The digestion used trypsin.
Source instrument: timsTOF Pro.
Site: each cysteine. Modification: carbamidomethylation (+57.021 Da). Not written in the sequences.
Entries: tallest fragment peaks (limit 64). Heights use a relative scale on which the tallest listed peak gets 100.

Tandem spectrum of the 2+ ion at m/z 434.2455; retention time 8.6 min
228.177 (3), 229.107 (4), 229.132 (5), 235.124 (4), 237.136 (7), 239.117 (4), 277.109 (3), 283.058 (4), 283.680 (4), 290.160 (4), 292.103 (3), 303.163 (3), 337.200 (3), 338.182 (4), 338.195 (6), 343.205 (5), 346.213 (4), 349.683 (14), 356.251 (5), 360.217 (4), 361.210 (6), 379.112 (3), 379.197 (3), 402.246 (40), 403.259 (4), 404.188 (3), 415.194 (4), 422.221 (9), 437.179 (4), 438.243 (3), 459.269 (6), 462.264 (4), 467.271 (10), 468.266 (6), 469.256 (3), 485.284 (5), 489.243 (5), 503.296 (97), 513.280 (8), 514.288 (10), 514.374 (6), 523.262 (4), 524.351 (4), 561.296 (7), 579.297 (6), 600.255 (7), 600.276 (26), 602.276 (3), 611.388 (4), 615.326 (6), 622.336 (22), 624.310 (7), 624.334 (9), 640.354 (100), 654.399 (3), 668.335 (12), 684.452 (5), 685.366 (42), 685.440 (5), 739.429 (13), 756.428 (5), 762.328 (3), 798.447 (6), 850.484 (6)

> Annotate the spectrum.
  402.25 y_4
  503.30 y_5 +T
  640.35 y_6 +H
  739.43 y_7 +V
  523.26 b_6
  622.34 b_7 +V
  229.13 y_2-NH3
  485.28 y_5-H2O
  361.21 y_7-H2O²⁺
  338.18 b_8-H2O²⁺
  237.14 VH internal
  239.12 HT internal

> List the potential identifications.
GAVHTGVAR, probability 99%

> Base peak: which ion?
Ion: y_6. m/z: 640.354. Corresponds to the last 6 residues (HTGVAR), charge 1+.

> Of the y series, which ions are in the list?
y4, y5, y6 and y7.